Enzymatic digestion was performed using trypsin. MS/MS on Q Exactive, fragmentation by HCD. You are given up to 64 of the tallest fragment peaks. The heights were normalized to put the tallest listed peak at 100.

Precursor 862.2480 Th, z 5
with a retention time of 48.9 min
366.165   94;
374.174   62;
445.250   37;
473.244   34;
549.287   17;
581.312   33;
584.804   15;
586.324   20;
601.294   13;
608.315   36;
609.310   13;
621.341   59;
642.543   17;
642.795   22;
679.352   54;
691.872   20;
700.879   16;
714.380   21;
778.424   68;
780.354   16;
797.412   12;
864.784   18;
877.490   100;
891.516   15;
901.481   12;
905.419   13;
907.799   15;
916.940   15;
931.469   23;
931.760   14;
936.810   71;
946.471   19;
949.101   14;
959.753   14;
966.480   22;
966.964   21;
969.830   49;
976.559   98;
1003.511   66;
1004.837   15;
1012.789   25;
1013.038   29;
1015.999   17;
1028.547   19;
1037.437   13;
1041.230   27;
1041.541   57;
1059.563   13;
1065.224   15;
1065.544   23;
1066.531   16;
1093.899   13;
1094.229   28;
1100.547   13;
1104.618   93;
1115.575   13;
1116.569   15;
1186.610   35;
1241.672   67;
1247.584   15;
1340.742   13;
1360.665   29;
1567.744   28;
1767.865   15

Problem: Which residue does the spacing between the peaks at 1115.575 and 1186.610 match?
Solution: That is a gap of 71.035, so it matches alanine (A) (residue mass 71.037).

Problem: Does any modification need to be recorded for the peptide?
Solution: No, nothing to report.

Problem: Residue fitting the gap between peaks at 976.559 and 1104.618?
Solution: Delta = 128.059; match: glutamine (Q) (residue mass 128.059).

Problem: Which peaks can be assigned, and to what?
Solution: y5 445.250; y6 +Y 608.315; y7 +A 679.352; y8 +V 778.424; y9 +V 877.490; y10 +V 976.559; y11 +Q 1104.618; y12 +H 1241.672; y12²⁺ 621.341; y13 +V 1340.742; y22³⁺ 797.412; y24³⁺ +TT 864.784; y25³⁺ +E 907.799; y26³⁺ +S 936.810; y27³⁺ +V 969.830; y28³⁺ +T 1003.511; y31³⁺ +SAL 1093.899; b3 +MEL 374.174; b4 +V 473.244; b5 +L 586.324; b9 1028.547; b10 +S 1115.575; b11 +A 1186.610; b13²⁺ +LT 700.879; b10-H2O²⁺ 549.287; b11-H2O²⁺ 584.804; b13-H2O²⁺ 691.872; y31³⁺ iso1 1094.229

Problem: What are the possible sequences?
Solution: {"MELVLKDAQSALTVSETTFGRDFNEALVHQVVVAYAAGAR": "very high, 99%"}

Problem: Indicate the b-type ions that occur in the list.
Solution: b3, b4, b5, b9, b10, b11 and b13.

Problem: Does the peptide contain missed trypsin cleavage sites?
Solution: 2 altogether: after K6 and R21.

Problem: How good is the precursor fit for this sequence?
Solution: Taking 862.2484 as the calculated m/z, the error equals -0.5 ppm.